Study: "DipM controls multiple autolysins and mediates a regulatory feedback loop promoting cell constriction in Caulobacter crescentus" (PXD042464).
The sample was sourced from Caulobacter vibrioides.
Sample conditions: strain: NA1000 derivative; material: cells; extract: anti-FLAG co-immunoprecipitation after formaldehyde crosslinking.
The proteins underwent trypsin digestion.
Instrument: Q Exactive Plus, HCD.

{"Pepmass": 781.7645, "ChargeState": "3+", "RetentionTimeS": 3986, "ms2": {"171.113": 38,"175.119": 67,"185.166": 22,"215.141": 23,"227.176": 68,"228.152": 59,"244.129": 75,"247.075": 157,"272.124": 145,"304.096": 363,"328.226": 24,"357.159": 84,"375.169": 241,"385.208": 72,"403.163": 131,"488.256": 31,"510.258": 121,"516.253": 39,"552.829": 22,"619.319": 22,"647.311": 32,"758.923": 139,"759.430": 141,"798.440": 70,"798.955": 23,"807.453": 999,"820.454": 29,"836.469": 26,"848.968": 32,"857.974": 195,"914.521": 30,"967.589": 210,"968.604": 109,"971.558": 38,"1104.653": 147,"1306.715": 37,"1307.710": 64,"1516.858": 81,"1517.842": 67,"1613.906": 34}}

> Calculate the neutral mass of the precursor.
2342.272 Da, from (m/z − 1.00728) × 3.

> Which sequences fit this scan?
MDGVILTPPLSDHPVVLAALER
Reliability: very strong
Also possible: n/a

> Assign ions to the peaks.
{"y1": 175.12, "int(LT)": 215.14, "int(IL)": 227.18, "b2": 247.08, "int(DGV)": 272.12, "b3": 304.10, "int(ILT)": 328.23, "a4": 375.17, "int(DGVI)": 385.21, "b4": 403.16, "a5": 488.26, "int(PPLSD)": 510.26, "b5": 516.25, "y10^2": 552.83, "int(PPLSDH)": 647.31, "y14^2": 758.92, "y14^2 isotope": 759.43, "y15-H2O^2": 798.44, "y15^2": 807.45, "y16-H2O^2": 848.97, "y16^2": 857.97, "y17^2": 914.52, "y9": 967.59, "y10": 1104.65, "y12": 1306.72, "y14": 1516.86, "y15": 1613.91}